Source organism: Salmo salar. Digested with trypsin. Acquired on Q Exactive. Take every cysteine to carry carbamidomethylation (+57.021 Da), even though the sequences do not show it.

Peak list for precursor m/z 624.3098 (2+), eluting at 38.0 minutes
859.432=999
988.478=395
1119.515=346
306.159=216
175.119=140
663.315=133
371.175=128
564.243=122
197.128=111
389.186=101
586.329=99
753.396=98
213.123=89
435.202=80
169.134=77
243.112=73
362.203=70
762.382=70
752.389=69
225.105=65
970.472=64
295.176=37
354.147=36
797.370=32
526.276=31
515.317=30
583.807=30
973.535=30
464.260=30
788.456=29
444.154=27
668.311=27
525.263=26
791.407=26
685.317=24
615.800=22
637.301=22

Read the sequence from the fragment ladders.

The precursor at m/z 624.3098, charge 2+, has a neutral mass of 1246.605 Da.

In the y series, reading runs from the C-terminus and begins at water plus a proton (19.018):
y1 175.119: +156.101 = R
y2 306.159: +131.040 = M
y3 435.202: +129.043 = E
y4 564.243: +129.041 = E
y5 663.315: +99.072 = V
y6 762.382: +99.067 = V
y7 859.432: +97.050 = P
y8 988.478: +129.046 = E
y9 1119.515: +131.037 = M
Subtract the last y ion from the whole peptide (MH+): 128.10 = K

Match: KMEPVVEEMR, calculated mass 1246.605 Da.

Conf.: 0.99
Identified fragments: 169.134 = internal PV-CO, 175.119 = y1, 197.128 = internal PV, 306.159 = y2, 371.175 = b3-H2O, 389.186 = b3, 435.202 = y3, 564.243 = y4, 615.800 = precursor-NH3++, 663.315 = y5, 762.382 = y6, 859.432 = y7, 970.472 = y8-H2O, 988.478 = y8, 1119.515 = y9